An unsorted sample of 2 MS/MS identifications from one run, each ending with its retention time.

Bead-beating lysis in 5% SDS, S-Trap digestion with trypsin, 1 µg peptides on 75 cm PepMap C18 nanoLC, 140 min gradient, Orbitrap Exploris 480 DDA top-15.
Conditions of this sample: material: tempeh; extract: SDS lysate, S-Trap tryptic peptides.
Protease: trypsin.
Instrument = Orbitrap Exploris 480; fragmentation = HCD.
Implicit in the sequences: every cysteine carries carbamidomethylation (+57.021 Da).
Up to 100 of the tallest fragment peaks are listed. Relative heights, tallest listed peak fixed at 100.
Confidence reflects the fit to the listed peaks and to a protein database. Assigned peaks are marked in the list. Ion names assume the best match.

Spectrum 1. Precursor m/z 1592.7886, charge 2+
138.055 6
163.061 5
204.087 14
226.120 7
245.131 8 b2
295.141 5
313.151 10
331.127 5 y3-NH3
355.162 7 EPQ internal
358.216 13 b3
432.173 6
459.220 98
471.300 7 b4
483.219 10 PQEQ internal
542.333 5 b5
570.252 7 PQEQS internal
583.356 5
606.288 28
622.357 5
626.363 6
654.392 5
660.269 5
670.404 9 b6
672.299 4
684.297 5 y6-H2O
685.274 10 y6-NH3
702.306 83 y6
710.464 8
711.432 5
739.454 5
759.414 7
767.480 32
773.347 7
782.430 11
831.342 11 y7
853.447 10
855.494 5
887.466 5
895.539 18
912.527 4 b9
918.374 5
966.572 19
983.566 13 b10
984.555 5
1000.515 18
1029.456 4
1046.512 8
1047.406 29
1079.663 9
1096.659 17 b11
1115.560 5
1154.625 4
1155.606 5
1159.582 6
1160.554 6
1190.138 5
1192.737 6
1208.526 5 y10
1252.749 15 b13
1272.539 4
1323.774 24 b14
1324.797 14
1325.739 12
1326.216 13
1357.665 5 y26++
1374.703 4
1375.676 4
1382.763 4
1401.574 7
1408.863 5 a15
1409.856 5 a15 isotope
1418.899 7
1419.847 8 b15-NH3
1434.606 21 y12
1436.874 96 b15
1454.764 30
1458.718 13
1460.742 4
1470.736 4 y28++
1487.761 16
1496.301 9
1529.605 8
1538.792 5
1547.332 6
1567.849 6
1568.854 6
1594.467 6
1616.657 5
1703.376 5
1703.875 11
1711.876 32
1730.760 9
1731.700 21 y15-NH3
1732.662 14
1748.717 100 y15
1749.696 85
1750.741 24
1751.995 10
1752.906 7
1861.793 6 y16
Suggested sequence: MIIIAQGKGALGVAIPGCPETFEEPQEQSN
Certainty: high
RT: 118.9 min

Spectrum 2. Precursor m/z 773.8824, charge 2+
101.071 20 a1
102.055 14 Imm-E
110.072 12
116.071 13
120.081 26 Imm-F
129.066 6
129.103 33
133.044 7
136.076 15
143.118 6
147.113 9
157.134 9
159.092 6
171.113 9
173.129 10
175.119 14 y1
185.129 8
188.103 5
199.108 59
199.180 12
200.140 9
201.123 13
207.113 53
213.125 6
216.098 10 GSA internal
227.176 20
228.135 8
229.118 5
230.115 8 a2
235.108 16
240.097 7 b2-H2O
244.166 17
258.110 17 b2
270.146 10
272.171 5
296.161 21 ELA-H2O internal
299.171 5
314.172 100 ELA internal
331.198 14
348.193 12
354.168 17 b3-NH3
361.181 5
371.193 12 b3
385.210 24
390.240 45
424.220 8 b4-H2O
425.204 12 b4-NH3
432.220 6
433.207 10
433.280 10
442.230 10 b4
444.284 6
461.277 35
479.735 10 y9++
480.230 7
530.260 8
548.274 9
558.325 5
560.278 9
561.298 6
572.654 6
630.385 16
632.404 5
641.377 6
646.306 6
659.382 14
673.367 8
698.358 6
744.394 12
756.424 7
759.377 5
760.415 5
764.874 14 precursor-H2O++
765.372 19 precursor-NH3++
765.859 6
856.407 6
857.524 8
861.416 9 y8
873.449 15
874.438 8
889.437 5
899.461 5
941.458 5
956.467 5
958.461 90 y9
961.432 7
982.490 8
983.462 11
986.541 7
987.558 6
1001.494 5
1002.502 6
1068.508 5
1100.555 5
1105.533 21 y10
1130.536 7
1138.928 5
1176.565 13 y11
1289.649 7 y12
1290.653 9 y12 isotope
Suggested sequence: QELAFPGSAQDVER
Certainty: high
RT: 68.9 min